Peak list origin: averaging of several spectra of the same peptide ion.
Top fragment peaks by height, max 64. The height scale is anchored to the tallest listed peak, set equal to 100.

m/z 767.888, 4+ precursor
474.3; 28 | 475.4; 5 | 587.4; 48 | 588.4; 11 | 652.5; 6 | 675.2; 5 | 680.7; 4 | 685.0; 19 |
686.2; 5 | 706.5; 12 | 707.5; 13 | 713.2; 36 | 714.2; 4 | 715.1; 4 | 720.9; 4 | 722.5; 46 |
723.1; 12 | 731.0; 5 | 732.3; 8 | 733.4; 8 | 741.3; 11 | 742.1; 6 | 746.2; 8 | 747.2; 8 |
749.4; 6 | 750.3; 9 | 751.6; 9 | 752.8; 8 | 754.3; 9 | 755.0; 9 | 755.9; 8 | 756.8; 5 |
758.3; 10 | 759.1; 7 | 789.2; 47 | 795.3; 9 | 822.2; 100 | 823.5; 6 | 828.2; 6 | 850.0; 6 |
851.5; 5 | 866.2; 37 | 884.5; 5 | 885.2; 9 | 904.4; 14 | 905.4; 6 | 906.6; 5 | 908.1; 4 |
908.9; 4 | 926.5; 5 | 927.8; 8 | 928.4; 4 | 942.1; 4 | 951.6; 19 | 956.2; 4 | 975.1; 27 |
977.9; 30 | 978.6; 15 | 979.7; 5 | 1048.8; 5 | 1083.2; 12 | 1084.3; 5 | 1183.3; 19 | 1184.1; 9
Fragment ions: 474.3 = y5, 475.4 = y5 isotope, 587.4 = y6, 588.4 = y6 isotope, 685.0 = b18³⁺, 722.5 = b19³⁺, 732.3 = b6, 795.3 = b21³⁺, 866.2 = b23³⁺, 884.5 = b8-H2O, 904.4 = y9, 905.4 = y9 isotope, 977.9 = b17²⁺, 1083.2 = b19²⁺, 1183.3 = b21-H2O²⁺
Peptide candidates: {"ERVEAFLGAELC[Carbamidomethyl]QEAHNPIMSVLGQAAK": "99%"}
Modifications: carbamidomethylation on C12
Elemental formula: C132H214N38O42S2
Protein's organism: Rattus norvegicus
Order taken from the database: E1-F6, L7-N17, M20-S21, G24-K28

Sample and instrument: The sample was taken from Rattus norvegicus. Fragmented using CID. Low-resolution MS/MS; allow 0.5 m/z on fragment masses.